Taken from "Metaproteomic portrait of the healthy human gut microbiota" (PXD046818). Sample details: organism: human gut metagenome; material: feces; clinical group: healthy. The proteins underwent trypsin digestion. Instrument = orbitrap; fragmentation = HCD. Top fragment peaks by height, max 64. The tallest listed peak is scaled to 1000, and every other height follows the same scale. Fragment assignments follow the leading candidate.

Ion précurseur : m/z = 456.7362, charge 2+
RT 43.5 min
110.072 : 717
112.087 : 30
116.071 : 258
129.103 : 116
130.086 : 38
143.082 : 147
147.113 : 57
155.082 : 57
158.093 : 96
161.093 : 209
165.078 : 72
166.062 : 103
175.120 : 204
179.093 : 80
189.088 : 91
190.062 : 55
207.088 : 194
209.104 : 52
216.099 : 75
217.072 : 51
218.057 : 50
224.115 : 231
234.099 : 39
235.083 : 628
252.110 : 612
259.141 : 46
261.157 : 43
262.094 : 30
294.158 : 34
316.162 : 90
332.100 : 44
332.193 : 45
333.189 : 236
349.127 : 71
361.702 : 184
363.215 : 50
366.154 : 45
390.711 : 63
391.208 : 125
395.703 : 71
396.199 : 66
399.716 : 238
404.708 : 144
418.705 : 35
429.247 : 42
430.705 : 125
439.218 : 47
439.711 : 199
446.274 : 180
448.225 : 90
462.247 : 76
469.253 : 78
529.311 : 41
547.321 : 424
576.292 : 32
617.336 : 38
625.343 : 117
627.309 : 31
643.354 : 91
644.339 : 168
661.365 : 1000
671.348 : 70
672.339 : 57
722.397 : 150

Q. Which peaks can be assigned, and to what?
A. 110.072: imm. H | 112.087: imm. R-NH3 | 158.093: y1-NH3 | 175.120: y1 | 216.099: int(NT) | 224.115: a2 | 235.083: b2-NH3 | 252.110: b2 | 259.141: y2-NH3 | 316.162: y3-NH3 | 333.189: y3 | 349.127: b3-NH3 | 366.154: b3 | 390.711: y7-H2O++ | 399.716: y7++ | 429.247: y4-NH3 | 446.274: y4 | 448.225: parent-NH3++ | 529.311: y5-H2O | 547.321: y5 | 643.354: y6-H2O | 644.339: y6-NH3 | 661.365: y6

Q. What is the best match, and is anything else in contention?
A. NHNTIGTR 99%

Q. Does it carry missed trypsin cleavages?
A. No missed sites.

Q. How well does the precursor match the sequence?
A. Calc. m/z 456.7359, error +0.6 ppm.

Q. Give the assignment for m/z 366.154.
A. The peak at m/z 366.154 is b3: the first 3 residues (NHN), charge 1+.

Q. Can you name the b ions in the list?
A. b2 and b3.